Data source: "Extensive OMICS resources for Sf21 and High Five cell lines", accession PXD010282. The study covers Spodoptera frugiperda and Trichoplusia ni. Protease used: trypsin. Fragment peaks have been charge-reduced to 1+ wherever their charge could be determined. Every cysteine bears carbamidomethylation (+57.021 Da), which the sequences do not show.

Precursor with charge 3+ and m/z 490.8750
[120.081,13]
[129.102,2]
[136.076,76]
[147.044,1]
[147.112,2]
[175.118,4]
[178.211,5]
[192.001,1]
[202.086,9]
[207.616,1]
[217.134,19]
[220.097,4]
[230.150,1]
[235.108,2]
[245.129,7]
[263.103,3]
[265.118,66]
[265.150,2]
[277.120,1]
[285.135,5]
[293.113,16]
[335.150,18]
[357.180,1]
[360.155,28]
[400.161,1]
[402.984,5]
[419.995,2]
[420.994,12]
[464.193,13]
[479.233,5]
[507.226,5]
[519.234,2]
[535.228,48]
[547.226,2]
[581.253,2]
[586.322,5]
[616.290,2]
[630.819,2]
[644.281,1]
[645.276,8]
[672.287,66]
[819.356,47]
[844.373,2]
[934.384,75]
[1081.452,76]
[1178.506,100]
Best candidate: YEPFDFHAECR (prob. 0.99)
Molecular formula: C66H87N17O20S
Theoretical neutral mass: 1469.6034 Da
Precursor error: -0.2 ppm
Explained intensity: 91%
Bond coverage: 9 of 10
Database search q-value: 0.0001
Observed mass: 1469.603 Da
Residues the ladder does not order: Y1-E2
Fragment annotation:
immonium F 120.081
immonium Y 136.076
y1 175.118
int PF-CO 217.134
int FD-CO 235.108
int PF 245.129
int FD 263.103
a2 265.118
int FH 285.135
b2 293.113
y2 335.150
int PFD 360.155
int DFH 400.161
y3 464.193
int PFDF 507.226
y4 535.228
int FDFH 547.226
int PFDFH 644.281
y10-H2O^2 645.276
y5 672.287
y6 819.356
y7 934.384
y8 1081.452
y9 1178.506